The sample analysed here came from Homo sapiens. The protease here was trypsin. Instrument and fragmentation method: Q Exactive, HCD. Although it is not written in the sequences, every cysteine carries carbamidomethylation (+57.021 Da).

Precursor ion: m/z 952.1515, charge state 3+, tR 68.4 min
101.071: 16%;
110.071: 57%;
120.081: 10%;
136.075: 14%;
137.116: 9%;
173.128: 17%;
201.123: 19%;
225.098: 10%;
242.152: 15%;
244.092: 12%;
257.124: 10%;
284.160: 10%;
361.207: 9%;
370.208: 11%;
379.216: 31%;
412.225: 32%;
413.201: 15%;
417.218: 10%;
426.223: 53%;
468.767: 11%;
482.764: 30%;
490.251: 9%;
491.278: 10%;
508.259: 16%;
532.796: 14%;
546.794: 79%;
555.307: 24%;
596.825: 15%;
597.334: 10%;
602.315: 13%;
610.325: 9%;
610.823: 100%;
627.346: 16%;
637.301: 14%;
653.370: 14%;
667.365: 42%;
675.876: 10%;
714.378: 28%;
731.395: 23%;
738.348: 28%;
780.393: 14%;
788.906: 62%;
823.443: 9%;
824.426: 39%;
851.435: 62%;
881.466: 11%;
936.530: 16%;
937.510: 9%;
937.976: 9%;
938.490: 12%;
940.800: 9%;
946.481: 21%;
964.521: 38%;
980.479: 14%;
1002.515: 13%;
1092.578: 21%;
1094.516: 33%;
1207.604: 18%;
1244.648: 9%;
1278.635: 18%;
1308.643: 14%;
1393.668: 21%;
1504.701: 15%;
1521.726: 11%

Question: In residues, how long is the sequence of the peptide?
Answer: Its length is 24 residues.

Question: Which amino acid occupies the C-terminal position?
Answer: Lysine (K).

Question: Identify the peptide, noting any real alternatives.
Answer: LR[+10.0083]EFASHLQQLQDALNELTEEHSK[+8.0142]
Probability correct: 0.99

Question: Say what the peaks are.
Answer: imm(Q) at 101.071; imm(H) at 110.071; imm(F) at 120.081; y1-H2O+ at 137.116; internal-SH at 225.098; internal-QD at 244.092; internal-QQ at 257.124; y3-H2O+ at 361.207; internal-LQQ at 370.208; y3+ at 379.216; b7-H2O++ at 417.218; b7++ at 426.223; b8++ at 482.764; y4-H2O+ at 490.251; y4+ at 508.259; b9++ at 546.794; b10-NH3++ at 602.315; b5-NH3+ at 610.325; b10++ at 610.823; b5+ at 627.346; y5+ at 637.301; b11++ at 667.365; b6+ at 714.378; b12++ at 731.395; y6+ at 738.348; b13-NH3++ at 780.393; b13++ at 788.906; a7+ at 823.443; b14++ at 824.426; b7+ at 851.435; a8+ at 936.530; precursor-NH3+++ at 946.481; b8+ at 964.521; y8+ at 980.479; b17++ at 1002.515; b9+ at 1092.578; y9+ at 1094.516; y10+ at 1207.604; y11+ at 1278.635; y12+ at 1393.668; y13-NH3+ at 1504.701; y13+ at 1521.726

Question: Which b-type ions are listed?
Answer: b5, b6, b7, b8, b9, b10, b11, b12, b13, b14 and b17.